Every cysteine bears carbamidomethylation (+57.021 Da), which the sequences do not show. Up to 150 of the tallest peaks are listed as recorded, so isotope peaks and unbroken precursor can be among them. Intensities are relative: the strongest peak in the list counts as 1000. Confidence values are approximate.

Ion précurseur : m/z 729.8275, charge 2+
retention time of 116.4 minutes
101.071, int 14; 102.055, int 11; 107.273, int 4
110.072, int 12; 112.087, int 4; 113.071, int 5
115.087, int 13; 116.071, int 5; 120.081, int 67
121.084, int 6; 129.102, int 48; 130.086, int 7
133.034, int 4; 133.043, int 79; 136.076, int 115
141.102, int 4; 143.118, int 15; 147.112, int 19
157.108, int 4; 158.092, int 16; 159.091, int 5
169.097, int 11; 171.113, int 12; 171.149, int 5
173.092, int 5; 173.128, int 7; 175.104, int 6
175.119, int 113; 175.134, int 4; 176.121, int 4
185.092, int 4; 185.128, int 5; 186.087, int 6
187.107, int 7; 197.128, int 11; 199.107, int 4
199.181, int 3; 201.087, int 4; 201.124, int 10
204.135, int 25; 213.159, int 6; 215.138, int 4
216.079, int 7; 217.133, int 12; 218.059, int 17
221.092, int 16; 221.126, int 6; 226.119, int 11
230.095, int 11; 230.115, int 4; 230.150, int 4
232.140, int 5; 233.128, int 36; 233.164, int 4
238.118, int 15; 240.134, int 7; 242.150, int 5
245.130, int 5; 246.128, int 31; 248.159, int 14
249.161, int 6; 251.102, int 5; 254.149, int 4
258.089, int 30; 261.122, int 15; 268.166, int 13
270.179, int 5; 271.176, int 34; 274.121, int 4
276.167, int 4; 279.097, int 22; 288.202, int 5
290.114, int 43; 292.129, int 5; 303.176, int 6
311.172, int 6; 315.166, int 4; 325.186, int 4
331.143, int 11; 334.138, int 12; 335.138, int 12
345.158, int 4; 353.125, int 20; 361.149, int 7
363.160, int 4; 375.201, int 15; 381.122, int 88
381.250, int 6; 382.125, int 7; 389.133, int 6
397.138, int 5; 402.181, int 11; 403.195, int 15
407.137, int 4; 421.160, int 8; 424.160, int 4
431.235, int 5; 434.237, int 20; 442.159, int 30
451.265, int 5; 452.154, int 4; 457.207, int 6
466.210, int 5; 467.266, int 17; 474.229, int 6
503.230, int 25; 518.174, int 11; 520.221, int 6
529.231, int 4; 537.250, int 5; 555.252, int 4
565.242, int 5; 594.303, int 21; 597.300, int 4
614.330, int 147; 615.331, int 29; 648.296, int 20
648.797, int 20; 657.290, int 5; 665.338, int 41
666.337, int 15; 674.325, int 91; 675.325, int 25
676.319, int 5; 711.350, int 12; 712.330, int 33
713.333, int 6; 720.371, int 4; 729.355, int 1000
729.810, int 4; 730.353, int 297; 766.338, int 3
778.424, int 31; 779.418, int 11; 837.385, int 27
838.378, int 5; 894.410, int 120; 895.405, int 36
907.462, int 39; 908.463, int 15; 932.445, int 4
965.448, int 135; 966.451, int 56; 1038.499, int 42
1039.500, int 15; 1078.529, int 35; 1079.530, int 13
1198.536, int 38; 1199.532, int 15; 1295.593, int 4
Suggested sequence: YPCMELAYQAGR (very strong)
Modified residues: only the fixed ones
Molecular formula: C63H95N17O19S2
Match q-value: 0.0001
Measured neutral mass: 1457.640 Da
Labelled peaks: 101.07 = imm Q, 102.06 = imm E, 112.09 = imm R-NH3, 133.04 = imm C(cam), 136.08 = imm Y, 157.11 = y(1)-H2O, 158.09 = y(1)-NH3, 175.12 = y(1), 176.12 = y(1)+i, 232.14 = y(2), 233.13 = a(2), 261.12 = b(2), 303.18 = y(3), 389.13 = int(PCM), 421.16 = b(3), 431.24 = y(4), 518.17 = int(PCME), 594.30 = y(5), 648.30 = y(11)^2, 648.80 = y(11)^2+i, 665.34 = y(6), 666.34 = y(6)+i, 778.42 = y(7), 907.46 = y(8), 908.46 = y(8)+i, 1038.50 = y(9), 1039.50 = y(9)+i, 1198.54 = y(10), 1199.53 = y(10)+i, 1295.59 = y(11)

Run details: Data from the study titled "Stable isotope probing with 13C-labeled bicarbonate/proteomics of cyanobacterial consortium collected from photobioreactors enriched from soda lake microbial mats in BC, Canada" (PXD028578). enzyme=trypsin. Instrument: Q Exactive; fragmentation: HCD.